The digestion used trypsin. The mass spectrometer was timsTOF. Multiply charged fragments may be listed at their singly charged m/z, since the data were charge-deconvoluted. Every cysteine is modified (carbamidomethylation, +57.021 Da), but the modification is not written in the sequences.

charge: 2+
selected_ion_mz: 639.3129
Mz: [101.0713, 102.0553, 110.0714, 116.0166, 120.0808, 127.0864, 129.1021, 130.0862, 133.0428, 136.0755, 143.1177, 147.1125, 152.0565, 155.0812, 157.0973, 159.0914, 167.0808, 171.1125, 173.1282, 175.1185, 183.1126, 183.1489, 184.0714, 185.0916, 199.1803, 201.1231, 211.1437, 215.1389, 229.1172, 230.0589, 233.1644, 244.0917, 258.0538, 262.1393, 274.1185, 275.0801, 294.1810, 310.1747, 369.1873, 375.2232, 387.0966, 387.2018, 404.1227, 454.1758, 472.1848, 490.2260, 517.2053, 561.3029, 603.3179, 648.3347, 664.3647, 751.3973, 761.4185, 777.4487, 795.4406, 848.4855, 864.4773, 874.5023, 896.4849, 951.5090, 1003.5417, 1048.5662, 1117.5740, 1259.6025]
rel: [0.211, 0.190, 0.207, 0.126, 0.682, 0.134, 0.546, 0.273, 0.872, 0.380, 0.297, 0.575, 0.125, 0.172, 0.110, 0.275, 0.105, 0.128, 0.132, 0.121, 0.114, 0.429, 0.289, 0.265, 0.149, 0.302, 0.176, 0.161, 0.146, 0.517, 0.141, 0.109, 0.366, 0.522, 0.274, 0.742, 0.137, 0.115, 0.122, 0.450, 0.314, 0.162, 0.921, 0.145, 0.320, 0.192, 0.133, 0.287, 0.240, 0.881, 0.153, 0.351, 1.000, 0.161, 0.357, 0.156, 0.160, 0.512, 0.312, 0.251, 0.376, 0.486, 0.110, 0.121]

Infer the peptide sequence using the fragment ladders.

The 2+ precursor at m/z 639.3129 corresponds to a neutral mass of 1276.611 Da.

y ladder from the C-terminus, baseline water + proton = 19.018:
y1 147.1125: +128.0947 = K
y2 262.1393: +115.0268 = D
y3 375.2232: +113.0839 = L/I
y4 561.3029: +186.0797 = W
y5 648.3347: +87.0318 = S
y6 761.4185: +113.0838 = L/I
y7 874.5023: +113.0838 = L/I
y8 1003.5417: +129.0394 = E
Whole peptide (MH+) minus the last y ion: 274.08 = perhaps C(+57.02) + N (order unknown)

b-ion series, N-terminus onward, starting at 1.007 (a proton):
b2 275.0801: +274.0728 = perhaps C(+57.02) + N (order unknown)
b3 404.1227: +129.0426 = E
b4 517.2053: +113.0826 = L/I

Reading, N- to C-terminus: [gap 274.0728]ELLSWLDK (unresolved stretches are given as masses). Any L could be I.

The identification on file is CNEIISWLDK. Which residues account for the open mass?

C[+57.0215]N weighs 274.074, for the gap of 274.0728.
Whole peptide: calculated 1276.612 Da, measured 1276.611.

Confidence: 0.99
Peak labels:
  147.1125 y1
  262.1393 y2
  375.2232 y3
  561.3029 y4
  648.3347 y5
  761.4185 y6
  874.5023 y7
  1003.5417 y8
  275.0801 b2
  404.1227 b3
  517.2053 b4
  129.1021 y1-18
  130.0862 y1-17
  258.0538 b2-17
  387.0966 b3-17
  133.0428 a1
  173.1282 internal-IS-28
  183.1126 internal-IS-18
  201.1231 internal-IS
  229.1172 internal-LD
  244.0917 internal-NE
  274.1185 internal-SW
  387.2018 internal-ISW
  102.0553 immonium E
  159.0914 immonium W